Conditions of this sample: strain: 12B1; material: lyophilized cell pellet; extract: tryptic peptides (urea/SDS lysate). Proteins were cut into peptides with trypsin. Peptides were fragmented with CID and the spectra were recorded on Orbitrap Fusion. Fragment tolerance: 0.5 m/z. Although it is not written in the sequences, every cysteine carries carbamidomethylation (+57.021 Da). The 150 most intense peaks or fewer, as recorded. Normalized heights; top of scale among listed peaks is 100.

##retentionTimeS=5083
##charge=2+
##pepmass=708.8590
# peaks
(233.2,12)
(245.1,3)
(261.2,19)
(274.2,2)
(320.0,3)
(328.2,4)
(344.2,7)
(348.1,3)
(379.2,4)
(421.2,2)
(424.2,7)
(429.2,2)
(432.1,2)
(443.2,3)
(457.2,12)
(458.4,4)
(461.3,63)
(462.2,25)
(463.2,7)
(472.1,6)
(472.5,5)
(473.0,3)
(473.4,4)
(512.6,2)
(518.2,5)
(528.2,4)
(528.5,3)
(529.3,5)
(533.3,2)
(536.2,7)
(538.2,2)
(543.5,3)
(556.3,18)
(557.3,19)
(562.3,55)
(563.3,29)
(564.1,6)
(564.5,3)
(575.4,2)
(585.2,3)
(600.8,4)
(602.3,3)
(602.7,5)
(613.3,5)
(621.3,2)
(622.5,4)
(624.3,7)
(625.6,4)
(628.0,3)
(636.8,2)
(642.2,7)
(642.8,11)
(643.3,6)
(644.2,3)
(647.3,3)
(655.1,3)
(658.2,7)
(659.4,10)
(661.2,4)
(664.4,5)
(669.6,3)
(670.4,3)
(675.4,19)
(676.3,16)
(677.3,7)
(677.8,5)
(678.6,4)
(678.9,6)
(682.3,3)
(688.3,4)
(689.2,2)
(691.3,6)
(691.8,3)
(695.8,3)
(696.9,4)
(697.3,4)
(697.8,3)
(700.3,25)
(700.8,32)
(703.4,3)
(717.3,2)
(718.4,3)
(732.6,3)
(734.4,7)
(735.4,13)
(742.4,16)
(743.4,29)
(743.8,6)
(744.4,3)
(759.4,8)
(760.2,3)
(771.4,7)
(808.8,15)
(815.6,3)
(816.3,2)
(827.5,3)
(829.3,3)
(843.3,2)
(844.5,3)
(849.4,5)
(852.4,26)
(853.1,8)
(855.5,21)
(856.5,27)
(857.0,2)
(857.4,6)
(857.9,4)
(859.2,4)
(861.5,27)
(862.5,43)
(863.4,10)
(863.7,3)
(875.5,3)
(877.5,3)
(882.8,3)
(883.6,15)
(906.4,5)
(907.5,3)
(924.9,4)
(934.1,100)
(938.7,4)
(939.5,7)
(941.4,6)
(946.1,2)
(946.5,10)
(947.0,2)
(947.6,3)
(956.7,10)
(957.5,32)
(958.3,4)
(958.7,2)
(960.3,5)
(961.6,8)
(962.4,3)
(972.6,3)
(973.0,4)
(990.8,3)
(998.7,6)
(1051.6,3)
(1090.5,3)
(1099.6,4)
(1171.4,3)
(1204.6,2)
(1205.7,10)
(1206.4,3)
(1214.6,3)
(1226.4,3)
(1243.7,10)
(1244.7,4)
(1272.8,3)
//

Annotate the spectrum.
mz,ion
461.3,y4
562.3,y5
700.8,prec-17^2
861.5,y7
462.2,y4+i
855.5,b7
675.4,y6
556.3,b5
742.4,b6
457.2,b4
328.2,b3
443.2,y4-18
429.2,a4
1204.6,y10

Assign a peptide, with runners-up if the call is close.
LVDEVWITPCGK
Estimated confidence: 0.99

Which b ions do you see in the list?
b3, b4, b5, b6 and b7.

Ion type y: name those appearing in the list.
y4, y5, y6, y7 and y10.

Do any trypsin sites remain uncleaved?
None were missed.